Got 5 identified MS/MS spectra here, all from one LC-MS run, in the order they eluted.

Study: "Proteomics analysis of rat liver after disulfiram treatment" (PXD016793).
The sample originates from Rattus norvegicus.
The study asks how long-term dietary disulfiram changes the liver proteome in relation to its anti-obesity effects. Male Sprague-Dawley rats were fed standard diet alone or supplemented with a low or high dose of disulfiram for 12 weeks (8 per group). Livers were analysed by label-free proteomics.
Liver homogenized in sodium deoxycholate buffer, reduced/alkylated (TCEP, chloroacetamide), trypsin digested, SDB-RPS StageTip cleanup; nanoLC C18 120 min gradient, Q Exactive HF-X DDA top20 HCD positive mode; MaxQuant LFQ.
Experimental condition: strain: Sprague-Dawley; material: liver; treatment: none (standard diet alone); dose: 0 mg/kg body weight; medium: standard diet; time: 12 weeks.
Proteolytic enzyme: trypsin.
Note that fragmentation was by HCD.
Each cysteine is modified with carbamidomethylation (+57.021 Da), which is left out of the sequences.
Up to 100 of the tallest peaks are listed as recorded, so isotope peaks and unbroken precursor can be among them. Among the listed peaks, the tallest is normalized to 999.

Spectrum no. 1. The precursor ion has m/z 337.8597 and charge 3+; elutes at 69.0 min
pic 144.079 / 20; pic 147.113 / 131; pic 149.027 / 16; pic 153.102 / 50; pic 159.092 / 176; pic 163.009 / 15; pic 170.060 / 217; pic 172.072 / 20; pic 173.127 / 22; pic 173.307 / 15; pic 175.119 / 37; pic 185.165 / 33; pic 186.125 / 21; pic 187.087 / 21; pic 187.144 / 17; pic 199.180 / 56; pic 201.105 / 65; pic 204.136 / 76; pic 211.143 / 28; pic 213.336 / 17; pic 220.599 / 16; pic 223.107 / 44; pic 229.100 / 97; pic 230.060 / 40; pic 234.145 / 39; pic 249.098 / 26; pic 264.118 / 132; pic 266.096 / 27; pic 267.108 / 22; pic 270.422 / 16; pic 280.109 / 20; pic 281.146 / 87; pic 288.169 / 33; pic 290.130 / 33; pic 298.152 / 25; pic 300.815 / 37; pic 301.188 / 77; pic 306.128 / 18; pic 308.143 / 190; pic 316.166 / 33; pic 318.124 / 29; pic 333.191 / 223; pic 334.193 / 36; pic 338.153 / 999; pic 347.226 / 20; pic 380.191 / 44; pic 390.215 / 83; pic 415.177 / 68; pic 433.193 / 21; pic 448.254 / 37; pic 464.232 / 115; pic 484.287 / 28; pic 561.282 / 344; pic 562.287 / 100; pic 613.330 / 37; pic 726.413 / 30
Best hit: WVLEHISK
Confidence in the match: strong
Monoisotopic mass: 1010.5549 Da; Precursor mass error: +2.3 ppm; Intensity explained: 11%; Backbone bonds with an ion: 6 of 7; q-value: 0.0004; Source protein: Exo/endonuclease G (Exog, A0ABK0LY75); Order not shown by the fragments: W1-V2
Ion assignments: 159.09 imm(W), 147.11 y1, 234.15 y2, 613.33 y5, 726.41 y6, 484.29 y4, 347.23 y3

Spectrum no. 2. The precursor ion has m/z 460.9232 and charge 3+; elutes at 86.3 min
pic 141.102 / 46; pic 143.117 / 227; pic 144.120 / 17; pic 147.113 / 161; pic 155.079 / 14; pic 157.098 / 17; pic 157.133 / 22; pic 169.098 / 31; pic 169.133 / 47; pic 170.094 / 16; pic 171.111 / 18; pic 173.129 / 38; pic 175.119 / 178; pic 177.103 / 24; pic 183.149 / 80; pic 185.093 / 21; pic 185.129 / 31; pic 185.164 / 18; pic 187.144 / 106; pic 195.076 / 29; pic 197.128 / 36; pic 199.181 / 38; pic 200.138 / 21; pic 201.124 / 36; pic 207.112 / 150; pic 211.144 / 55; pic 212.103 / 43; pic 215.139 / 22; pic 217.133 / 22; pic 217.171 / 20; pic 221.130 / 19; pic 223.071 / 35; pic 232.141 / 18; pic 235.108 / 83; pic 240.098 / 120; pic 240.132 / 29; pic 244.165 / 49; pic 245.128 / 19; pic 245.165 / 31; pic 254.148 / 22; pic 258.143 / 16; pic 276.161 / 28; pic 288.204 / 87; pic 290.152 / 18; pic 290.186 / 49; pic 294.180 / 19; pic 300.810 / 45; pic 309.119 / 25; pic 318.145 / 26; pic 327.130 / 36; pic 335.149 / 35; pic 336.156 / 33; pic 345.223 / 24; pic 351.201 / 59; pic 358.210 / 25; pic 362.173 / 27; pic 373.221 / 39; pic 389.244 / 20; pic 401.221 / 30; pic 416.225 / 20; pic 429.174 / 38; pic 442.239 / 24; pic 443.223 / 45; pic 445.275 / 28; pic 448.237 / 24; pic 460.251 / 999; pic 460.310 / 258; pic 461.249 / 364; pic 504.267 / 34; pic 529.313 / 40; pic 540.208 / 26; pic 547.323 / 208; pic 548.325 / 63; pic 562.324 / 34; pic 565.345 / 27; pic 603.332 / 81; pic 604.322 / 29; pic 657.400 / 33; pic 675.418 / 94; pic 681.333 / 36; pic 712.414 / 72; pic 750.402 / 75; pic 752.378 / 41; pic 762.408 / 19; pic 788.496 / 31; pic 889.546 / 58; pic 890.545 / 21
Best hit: EQSFTIKPVGFK
Confidence in the match: very strong
Monoisotopic mass: 1379.7449 Da; Precursor mass error: +2.1 ppm; Intensity explained: 19%; Backbone bonds with an ion: 8 of 11; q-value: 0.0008; Source protein: Integrin beta-3 (Itgb3, Q8R2H2); Order not shown by the fragments: E1-Q2, S3-F4, P8-V9
Ion assignments: 547.32 y5, 147.11 y1, 240.10 b2-H2O, 675.42 y6, 548.33 y5 isotope, 351.20 y3, 889.55 y8, 327.13 b3-H2O, 562.32 y10++, 336.16 internal SFT, 788.50 y7, 445.28 y8++, 318.15 internal SFT-H2O, 254.15 internal PVG, 890.55 y8 isotope, 294.18 y2

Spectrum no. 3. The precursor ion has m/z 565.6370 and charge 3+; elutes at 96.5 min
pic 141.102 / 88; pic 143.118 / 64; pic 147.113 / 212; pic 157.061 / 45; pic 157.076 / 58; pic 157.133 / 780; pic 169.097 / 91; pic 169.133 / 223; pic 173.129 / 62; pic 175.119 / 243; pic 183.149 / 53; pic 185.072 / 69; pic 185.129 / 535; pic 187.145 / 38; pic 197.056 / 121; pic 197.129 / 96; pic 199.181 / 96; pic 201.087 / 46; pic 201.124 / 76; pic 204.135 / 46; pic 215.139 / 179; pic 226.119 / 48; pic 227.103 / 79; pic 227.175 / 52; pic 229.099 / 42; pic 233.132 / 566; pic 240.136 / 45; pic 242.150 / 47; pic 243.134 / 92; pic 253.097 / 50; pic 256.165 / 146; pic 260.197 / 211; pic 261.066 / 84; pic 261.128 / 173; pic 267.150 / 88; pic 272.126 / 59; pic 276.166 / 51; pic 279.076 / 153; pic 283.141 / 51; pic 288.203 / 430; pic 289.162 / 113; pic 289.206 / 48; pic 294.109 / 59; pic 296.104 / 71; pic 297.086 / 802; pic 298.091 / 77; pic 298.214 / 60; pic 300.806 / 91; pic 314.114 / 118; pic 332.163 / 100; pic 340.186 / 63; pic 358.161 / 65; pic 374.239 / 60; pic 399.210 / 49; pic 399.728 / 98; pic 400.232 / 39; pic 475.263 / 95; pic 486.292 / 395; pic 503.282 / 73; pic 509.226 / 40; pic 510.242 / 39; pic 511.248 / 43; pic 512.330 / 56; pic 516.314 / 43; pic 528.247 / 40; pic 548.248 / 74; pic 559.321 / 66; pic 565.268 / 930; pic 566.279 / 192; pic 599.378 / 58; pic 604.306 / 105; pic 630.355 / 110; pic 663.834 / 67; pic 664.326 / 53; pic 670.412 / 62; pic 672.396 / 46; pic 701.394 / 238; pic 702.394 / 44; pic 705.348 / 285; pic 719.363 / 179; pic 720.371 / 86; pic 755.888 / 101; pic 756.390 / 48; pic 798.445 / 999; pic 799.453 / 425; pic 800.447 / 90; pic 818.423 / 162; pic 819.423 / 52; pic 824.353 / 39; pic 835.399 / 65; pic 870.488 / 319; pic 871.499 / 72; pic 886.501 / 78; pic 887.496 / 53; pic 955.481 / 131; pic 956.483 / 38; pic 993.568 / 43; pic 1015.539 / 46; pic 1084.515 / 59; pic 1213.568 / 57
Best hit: ALALLEEHVTDENLK
Confidence in the match: very strong
Monoisotopic mass: 1693.8887 Da; Precursor mass error: +0.3 ppm; Intensity explained: 22%; Backbone bonds with an ion: 12 of 14; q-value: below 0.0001; Source protein: Oxidoreductase-like domain containing 1 (Oxld1, M0R3T0); Order not shown by the fragments: A1-L2, T10-D11
Ion assignments: 157.13 a2, 185.13 b2, 147.11 y1, 260.20 y2, 719.36 y6, 818.42 y7, 256.17 b3, 955.48 y8, 755.89 y13++, 720.37 y6 isotope, 503.28 y4, 663.83 y11++, 298.21 internal LAL, 374.24 y3, 1084.52 y9, 1213.57 y10, 819.42 y7 isotope, 756.39 y13++ isotope, 956.48 y8 isotope
Looks chimeric with: M(ox)IAEAIPELK/2 at m/z 565.81, with 261.13 b2, 332.16 b3, 486.29 y4, 599.38 y5, 670.41 y6, 799.45 y7, 870.49 y8

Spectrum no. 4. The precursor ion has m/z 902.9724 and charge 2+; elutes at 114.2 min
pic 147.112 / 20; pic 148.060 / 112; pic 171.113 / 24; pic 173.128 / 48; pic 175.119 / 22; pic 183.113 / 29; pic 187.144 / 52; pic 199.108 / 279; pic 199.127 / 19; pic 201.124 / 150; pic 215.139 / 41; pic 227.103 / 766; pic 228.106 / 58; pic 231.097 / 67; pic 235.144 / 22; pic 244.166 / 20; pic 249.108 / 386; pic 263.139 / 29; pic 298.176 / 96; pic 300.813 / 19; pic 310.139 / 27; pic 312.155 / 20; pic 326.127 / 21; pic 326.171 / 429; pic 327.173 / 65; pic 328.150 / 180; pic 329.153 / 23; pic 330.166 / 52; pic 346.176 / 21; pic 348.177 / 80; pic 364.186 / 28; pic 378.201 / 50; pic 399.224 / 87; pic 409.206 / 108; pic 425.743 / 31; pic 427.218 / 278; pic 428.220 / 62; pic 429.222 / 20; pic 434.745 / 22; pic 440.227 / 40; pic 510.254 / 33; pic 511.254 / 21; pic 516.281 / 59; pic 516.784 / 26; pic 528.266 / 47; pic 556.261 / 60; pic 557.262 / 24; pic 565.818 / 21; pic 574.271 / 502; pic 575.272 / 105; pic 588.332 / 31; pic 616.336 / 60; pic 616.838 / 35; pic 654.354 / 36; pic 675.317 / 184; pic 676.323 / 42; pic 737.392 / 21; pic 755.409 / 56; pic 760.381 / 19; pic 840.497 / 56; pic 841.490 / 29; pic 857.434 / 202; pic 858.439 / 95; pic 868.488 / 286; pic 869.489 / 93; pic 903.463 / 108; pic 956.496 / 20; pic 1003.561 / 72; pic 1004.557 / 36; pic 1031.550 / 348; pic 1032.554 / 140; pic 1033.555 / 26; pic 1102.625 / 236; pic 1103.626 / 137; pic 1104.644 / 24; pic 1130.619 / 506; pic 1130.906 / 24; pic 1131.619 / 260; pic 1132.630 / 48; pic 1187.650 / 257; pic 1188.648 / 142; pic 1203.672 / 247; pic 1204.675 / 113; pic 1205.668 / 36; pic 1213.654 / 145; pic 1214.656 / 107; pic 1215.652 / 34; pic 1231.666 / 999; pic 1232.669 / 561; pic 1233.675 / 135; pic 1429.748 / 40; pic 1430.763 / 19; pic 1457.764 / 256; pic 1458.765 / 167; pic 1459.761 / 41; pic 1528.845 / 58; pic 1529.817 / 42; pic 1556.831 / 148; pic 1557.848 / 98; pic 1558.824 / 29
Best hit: RGPETLTLYVTPEVTE
Confidence in the match: very strong
Monoisotopic mass: 1803.9254 Da; Precursor mass error: +2.7 ppm; Intensity explained: 87%; Backbone bonds with an ion: 10 of 15; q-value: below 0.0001; Source protein: Serine protease HTRA2, mitochondrial (Htra2, F7FLZ6); Order not shown by the fragments: R1-E4, T5-L6, P12-E13
Ion assignments: 1231.67 b11, 227.10 internal PE, 1232.67 b11 isotope, 1130.62 b10, 574.27 y5, 326.17 internal PEV, 249.11 y2, 1031.55 b9, 868.49 b8, 199.11 internal TP, 427.22 internal VTPE, 1131.62 b10 isotope, 1457.76 b13, 1203.67 a11, 1102.63 a10, 675.32 y6, 328.15 internal PET, 1458.77 b13 isotope, 201.12 internal VT, 1556.83 b14, 1213.65 b11-H2O, 1032.55 b9 isotope, 1103.63 a10 isotope, 1233.68 b11 2nd isotope, 1204.68 a11 isotope, 148.06 y1, 1214.66 b11-H2O isotope, 575.27 y5 isotope, 1557.85 b14 isotope, 298.18 internal VTP, 869.49 b8 isotope, 348.18 y3, 1003.56 a9, 231.10 y2-H2O, 327.17 internal PEV isotope, 428.22 internal VTPE isotope, 556.26 y5-H2O, 616.34 b11++, 516.28 b9++, 228.11 internal PE isotope, 1528.85 a14, 755.41 b7, 840.50 a8, 330.17 y3-H2O, 187.14 internal TL-CO, 378.20 internal TLY, 173.13 internal VT-CO, 1132.63 b10 2nd isotope, 676.32 y6 isotope, 215.14 internal TL, 1459.76 b13 2nd isotope, 440.23 b4, 1004.56 a9 isotope, 1205.67 a11 2nd isotope, 654.35 b6, 616.84 b11++ isotope, 1215.65 b11-H2O 2nd isotope, 425.74 b8-H2O++, 183.11 internal VT-H2O, 263.14 internal YV, 364.19 internal YVT, 310.14 internal PET-H2O, 516.78 b9++ isotope, 1033.56 b9 2nd isotope, 557.26 y5-H2O isotope, 171.11 internal TP-CO, 329.15 internal PET isotope, 434.75 b8++, 235.14 internal YV-CO, 346.18 internal YVT-H2O, 565.82 b10++, 737.39 b7-H2O, 429.22 internal VTPE 2nd isotope

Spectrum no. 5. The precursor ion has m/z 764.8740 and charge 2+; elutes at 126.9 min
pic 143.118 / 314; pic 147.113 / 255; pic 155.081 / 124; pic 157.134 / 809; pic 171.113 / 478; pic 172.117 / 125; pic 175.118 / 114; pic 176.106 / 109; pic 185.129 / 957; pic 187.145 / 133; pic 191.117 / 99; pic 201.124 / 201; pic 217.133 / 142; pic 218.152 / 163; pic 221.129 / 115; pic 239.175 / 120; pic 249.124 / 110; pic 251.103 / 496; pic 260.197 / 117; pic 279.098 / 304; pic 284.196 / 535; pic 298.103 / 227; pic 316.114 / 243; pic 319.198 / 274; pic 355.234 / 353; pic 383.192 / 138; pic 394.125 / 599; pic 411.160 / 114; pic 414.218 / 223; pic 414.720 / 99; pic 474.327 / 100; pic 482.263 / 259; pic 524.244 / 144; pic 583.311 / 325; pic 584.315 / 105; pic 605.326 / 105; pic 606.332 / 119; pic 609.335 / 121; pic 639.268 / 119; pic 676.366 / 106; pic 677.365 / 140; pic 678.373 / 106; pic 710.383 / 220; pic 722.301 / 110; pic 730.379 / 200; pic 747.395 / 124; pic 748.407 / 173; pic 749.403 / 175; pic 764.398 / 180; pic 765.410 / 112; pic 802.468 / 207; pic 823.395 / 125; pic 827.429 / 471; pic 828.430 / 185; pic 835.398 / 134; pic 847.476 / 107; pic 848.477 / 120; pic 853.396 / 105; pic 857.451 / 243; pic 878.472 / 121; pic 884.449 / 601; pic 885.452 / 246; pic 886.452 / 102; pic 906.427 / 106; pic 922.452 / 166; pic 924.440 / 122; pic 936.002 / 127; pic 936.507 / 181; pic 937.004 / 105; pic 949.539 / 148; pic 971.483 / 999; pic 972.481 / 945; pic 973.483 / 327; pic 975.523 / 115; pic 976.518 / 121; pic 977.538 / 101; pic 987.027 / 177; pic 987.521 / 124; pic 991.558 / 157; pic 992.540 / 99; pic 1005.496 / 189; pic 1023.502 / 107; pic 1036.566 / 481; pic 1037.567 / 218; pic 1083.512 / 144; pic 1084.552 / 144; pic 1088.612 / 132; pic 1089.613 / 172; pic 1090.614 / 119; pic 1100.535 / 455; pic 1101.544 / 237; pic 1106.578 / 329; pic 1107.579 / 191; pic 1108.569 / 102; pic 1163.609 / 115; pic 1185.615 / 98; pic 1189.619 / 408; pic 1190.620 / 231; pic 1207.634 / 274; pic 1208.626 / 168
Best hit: DYDVSFGDGVLTIK
Confidence in the match: strong
Monoisotopic mass: 1527.7457 Da; Precursor mass error: -8.0 ppm; Intensity explained: 13%; Backbone bonds with an ion: 8 of 13; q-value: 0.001; Source protein: Frataxin, mitochondrial (Fxn, D3ZYW7); Order not shown by the fragments: D1-Y2, G7-V10, L11-T12
Ion assignments: 394.13 b3, 251.10 a2, 1036.57 y10, 279.10 b2, 147.11 y1, 1037.57 y10 isotope, 802.47 y8, 949.54 y9, 260.20 y2, 474.33 y4